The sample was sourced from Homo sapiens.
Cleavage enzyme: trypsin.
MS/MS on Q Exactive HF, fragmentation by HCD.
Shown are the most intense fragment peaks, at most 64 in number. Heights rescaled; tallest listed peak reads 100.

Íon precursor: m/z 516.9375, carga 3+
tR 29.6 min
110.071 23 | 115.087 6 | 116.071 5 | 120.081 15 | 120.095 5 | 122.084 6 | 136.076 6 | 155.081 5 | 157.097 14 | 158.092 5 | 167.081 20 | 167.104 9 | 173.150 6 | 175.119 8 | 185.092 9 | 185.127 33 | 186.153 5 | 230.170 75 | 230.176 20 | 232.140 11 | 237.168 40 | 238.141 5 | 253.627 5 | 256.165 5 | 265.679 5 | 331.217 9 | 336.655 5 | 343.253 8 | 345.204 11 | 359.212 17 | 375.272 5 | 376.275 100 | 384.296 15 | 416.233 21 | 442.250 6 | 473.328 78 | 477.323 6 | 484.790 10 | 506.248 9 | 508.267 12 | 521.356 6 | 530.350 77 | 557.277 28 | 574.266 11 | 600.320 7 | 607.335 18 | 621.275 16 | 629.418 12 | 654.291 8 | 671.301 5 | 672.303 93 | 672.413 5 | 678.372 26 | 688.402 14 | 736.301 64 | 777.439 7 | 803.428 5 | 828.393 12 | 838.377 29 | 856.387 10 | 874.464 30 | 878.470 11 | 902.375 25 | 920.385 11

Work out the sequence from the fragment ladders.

The precursor has m/z 516.9375 and charge 3+, which gives a neutral mass of 1547.791 Da.

y series, read from the C-terminus, beginning at water plus a proton (19.018):
y1 376.275: +357.257 = K(+229.16)
y2 473.328: +97.053 = P
y3 530.350: +57.022 = G
y4 629.418: +99.068 = V
Spacing between the final y ion and MH+: 919.38 = an open gap

b series (read from the N-terminus; start 1.007, a proton):
b1 359.212: +358.205 = E with the terminal +229.16
b2 506.248: +147.036 = M(+15.99)
b3 621.275: +115.027 = D
b4 736.301: +115.026 = D
b6 920.385: +184.084 = perhaps P + S (order unknown)

What the steps support is [+229.1629]-EM[+15.9949]DD[gap 184.084]VGPK[+229.1629]; they leave the rest open.

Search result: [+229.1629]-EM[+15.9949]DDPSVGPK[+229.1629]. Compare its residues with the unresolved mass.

184.084: PS, 184.085 by calculation
The peptide's calculated mass is 1547.791 Da.

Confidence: 0.99
Interpreted peaks:
m/z 376.275: y1+
m/z 672.303: b4-CH4SO+
m/z 473.328: y2+
m/z 530.350: y3+
m/z 230.170: whole tag
m/z 736.301: b4+
m/z 237.168: y2++
m/z 557.277: b3-CH4SO+
m/z 902.375: b6-H2O+
m/z 359.212: b1+
m/z 621.275: b3+
m/z 629.418: y4+
m/z 920.385: b6+
m/z 856.387: b6-CH4SO+
m/z 331.217: a1+
m/z 506.248: b2+
m/z 442.250: b2-CH4SO+
m/z 265.679: y3++